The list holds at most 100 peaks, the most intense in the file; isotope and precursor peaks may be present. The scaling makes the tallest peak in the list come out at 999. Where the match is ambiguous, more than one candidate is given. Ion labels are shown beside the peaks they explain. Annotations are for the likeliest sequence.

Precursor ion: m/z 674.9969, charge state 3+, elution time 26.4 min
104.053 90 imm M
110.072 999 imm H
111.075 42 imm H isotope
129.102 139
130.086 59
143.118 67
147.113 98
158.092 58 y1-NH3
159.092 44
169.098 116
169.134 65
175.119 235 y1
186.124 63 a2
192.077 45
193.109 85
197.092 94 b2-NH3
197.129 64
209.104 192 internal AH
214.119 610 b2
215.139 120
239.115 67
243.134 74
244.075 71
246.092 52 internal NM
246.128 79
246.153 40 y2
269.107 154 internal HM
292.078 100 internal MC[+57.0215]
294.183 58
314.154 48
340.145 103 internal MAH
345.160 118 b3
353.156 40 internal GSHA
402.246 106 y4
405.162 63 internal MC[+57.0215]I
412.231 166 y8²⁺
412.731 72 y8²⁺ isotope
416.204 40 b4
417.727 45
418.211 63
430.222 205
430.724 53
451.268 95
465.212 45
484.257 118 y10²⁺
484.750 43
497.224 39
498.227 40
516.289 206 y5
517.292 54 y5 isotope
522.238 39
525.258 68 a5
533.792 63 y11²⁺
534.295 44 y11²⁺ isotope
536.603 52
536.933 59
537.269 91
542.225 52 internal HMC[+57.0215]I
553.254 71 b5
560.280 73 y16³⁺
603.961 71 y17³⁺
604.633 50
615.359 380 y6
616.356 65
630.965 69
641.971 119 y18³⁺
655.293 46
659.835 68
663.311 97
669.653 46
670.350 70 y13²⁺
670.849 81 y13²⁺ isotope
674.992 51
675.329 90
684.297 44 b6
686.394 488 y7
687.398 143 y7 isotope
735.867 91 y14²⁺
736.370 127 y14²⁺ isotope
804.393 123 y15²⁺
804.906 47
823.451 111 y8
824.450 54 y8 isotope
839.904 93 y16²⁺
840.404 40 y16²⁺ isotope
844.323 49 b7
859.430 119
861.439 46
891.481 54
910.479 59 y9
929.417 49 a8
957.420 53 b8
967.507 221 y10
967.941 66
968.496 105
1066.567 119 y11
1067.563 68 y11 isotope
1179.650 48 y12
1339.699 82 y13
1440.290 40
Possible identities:
1. VNMAHMC[+57.0215]IVGSHAVNGVAR | 99%
Modified residues: carbamidomethylation on C7
Elemental formula: C83H139N29O24S3
Precursor mass error: -1.0 ppm
Cleavages seen: 17 of 18
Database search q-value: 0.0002
Taxon: Salmo salar

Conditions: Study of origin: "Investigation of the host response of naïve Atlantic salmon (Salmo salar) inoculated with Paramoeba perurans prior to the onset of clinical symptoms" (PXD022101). The biological source of the sample is Salmo salar. Recorded for this sample: material: blood serum. Digested with trypsin. Mass spectrometer: Q Exactive. Fragmentation method: HCD.